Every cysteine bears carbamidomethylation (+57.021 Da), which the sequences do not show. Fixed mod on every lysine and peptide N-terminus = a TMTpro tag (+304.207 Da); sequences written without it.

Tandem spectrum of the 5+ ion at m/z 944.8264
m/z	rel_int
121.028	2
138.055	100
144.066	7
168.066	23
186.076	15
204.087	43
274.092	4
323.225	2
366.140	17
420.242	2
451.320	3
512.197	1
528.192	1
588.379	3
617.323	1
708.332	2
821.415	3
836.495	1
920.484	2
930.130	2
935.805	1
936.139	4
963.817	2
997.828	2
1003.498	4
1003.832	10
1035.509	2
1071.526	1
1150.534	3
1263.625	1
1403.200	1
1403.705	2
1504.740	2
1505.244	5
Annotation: 451.320: y(1) +K; 588.379: y(2) +H; 836.495: y(4) +TF; 420.242: b(1) +D; 708.332: b(3) +QC; 821.415: b(4) +I; 920.484: b(5) +V; 1035.509: b(6) +D; 1150.534: b(7) +D; 1263.625: b(8) +I; 138.055: oxonium HexNAc fragment; 144.066: oxonium HexNAc fragment; 168.066: oxonium HexNAc-2H2O; 186.076: oxonium HexNAc-H2O; 204.087: oxonium HexNAc; 366.140: oxonium HexHexNAc; 512.197: oxonium HexHexNAcFuc; 528.192: oxonium Hex2HexNAc; 935.805: Y0^3; 1003.498: Y1^3; 1403.200: Y0^2; 1504.740: Y1^2; 936.139: Y0^3 M+1; 1003.832: Y1^3 M+1; 1403.705: Y0^2 M+1; 1505.244: Y1^2 M+1
What it could be:
  DQCIVDDITYNVNDTFHK carrying about 1915 Da of N-glycan of unsettled composition, fairly high
Observed mass: 4719.096 Da

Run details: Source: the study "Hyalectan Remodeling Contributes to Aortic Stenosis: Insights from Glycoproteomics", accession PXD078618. Species of origin: Homo sapiens. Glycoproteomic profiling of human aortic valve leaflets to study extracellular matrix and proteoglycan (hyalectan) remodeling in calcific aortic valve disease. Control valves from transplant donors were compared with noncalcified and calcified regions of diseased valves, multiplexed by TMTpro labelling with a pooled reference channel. Sample details: material: aortic valve leaflet; extract: guanidine HCl extract, glycopeptide enriched (HILIC-Z); multiplexed groups: control valve, noncalcified and calcified regions of diseased valve, pooled reference. For digestion, trypsin was used. The measurements used Orbitrap Ascend as the mass spectrometer and HCD for fragmentation.